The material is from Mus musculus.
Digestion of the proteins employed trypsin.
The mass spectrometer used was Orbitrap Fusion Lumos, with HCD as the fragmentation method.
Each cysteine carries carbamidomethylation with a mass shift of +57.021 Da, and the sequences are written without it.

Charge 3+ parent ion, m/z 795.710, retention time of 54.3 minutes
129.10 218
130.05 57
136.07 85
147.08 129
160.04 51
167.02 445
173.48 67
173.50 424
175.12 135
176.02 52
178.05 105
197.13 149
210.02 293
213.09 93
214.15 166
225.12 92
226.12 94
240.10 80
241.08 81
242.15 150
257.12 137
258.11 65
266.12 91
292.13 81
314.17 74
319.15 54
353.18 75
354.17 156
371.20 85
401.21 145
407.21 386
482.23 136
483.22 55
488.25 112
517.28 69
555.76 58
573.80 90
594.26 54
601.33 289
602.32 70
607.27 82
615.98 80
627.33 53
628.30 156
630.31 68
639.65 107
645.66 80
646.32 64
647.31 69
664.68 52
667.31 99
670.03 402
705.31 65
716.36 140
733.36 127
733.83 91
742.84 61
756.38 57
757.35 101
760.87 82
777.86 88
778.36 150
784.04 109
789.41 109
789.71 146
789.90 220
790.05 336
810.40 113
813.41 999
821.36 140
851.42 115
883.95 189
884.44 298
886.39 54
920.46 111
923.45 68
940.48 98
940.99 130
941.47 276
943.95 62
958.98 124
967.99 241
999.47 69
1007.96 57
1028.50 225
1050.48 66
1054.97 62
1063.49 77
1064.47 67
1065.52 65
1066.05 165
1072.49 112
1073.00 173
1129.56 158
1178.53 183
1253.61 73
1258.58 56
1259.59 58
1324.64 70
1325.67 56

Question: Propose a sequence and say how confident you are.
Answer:
- QLEEGQKGQEETSGAPDLSPER [99%]

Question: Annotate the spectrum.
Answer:
m/z 813.41: b7
m/z 407.21: b7 2+
m/z 790.05: p-H2O 3+ isotope
m/z 884.44: y8
m/z 601.33: y5
m/z 941.47: y9
m/z 1028.50: y10
m/z 1073.00: y20 2+ isotope
m/z 214.15: a2
m/z 1129.56: y11
m/z 778.36: b15-H2O 2+ isotope
m/z 242.15: b2
m/z 789.71: p-H2O 3+
m/z 401.21: y3
m/z 716.36: y6
m/z 482.23: b4-H2O
m/z 175.12: y1
m/z 488.25: y4
m/z 1072.49: y20 2+
m/z 667.31: b6-H2O
m/z 226.12: internal-GAP
m/z 213.09: internal-PD
m/z 225.12: b2-NH3
m/z 777.86: b15-H2O 2+
m/z 371.20: b3
m/z 240.10: internal-QE-H2O
m/z 1063.49: y20-H2O 2+
m/z 353.18: b3-H2O
m/z 999.47: y19-NH3 2+
m/z 923.45: y9-H2O
m/z 258.11: internal-QE
m/z 555.76: b10-NH3 2+
m/z 1007.96: y19 2+
m/z 1258.58: y12

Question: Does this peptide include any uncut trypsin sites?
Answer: The enzyme failed to cut after K7, giving a count of 1.

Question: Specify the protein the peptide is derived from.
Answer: Apolipoprotein B receptor (Apobr, Q8VBT6), residues 466 to 487.

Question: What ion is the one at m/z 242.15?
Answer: You are looking at b2 at m/z 242.15, which corresponds to the first 2 residues (QL), charge 1+.

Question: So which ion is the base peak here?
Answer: Ion b7 is the peak at m/z 813.41: the first 7 residues (QLEEGQK), charge 1+.